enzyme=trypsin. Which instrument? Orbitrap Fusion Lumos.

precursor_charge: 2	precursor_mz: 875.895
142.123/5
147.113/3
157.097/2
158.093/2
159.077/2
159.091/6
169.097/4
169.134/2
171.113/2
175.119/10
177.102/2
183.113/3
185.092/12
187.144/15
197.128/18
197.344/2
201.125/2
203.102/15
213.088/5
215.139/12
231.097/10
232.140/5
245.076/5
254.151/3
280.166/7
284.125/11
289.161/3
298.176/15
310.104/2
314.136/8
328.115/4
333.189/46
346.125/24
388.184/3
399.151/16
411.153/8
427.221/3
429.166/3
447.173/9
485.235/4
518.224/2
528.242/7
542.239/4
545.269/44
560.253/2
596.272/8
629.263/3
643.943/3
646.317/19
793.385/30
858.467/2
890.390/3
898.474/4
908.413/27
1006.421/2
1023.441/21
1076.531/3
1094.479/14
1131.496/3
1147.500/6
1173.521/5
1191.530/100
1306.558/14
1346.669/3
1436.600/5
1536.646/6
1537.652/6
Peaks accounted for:
158.093 → y1-NH3
159.077 → int(TG)
169.097 → int(PA)
175.119 → y1
185.092 → int(DP-CO)
187.144 → a2
197.128 → b2-H2O
203.102 → int(TT)
213.088 → int(DP)
215.139 → b2
231.097 → int(TE)
232.140 → y2
245.076 → int(ED)
284.125 → int(DPA)
298.176 → b3-H2O
314.136 → int(TPD)
328.115 → int(TED-H2O)
333.189 → y3
346.125 → int(TED)
399.151 → int(DPAN(deam))
427.221 → b4-H2O
447.173 → int(TTED)
528.242 → y5-NH3
545.269 → y5
560.253 → b5
596.272 → y11 2+
646.317 → y6
793.385 → y7
908.413 → y8
1006.421 → y9-NH3
1023.441 → y9
1094.479 → y10
1173.521 → y11-H2O
1191.530 → y11
1306.558 → y12
1536.646 → y14
1537.652 → y14 iso1
Suggested sequence: ITTEDPAN(deam)N(deam)FTPDTGR (confidence 99%)
Modifications: deamidation on N8 and deamidation on N9
Molecular formula: C73H111N19O31
Calculated monoisotopic mass: 1749.7693 Da